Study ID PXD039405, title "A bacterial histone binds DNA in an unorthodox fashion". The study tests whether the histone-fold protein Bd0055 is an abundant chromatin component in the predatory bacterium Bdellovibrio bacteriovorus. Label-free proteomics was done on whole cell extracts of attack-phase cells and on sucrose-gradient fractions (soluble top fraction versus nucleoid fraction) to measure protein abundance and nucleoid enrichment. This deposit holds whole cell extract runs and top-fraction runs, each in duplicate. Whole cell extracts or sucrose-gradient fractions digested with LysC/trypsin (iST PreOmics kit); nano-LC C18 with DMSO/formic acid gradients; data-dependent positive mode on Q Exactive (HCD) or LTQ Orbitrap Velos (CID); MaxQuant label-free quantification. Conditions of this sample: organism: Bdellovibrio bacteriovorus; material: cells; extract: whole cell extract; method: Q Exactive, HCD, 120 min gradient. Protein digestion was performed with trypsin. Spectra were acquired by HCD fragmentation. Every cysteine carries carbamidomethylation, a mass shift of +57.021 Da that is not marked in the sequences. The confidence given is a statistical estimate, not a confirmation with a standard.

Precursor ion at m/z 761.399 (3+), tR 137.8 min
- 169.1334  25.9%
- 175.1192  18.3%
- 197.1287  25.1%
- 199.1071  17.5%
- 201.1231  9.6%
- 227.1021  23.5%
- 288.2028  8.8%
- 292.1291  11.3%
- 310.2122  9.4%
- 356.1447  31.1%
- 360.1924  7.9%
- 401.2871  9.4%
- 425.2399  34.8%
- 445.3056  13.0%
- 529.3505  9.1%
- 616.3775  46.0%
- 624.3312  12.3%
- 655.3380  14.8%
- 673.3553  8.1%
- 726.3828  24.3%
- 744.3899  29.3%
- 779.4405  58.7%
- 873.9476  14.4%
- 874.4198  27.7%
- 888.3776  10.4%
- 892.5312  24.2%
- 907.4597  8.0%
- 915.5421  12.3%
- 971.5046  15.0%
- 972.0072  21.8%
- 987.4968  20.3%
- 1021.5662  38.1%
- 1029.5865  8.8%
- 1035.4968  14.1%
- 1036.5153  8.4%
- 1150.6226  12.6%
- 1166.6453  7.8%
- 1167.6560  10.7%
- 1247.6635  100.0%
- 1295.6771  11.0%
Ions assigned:
ion	m/z
y1	175.1192
y2	288.2028
y3	401.2871
y4	529.3505
y5	616.3775
y6	779.4405
y7	892.5312
y8	1021.5662
y10	1247.6635
y10++	624.3312
b2	197.1287
b3	310.2122
b4	425.2399
b6	673.3553
b7	744.3899
b8	907.4597
b6-H2O	655.3380
b7-H2O	726.3828
a2	169.1334
internal-PE-CO	199.1071
internal-PE	227.1021
internal-YQ	292.1291
internal-PEE	356.1447
Rank 1: PVLDFTAYQPEELYSQILR 0.99
Backbone bonds with an ion: 15 of 18 | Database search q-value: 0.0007 | Neutral mass: 2281.175 Da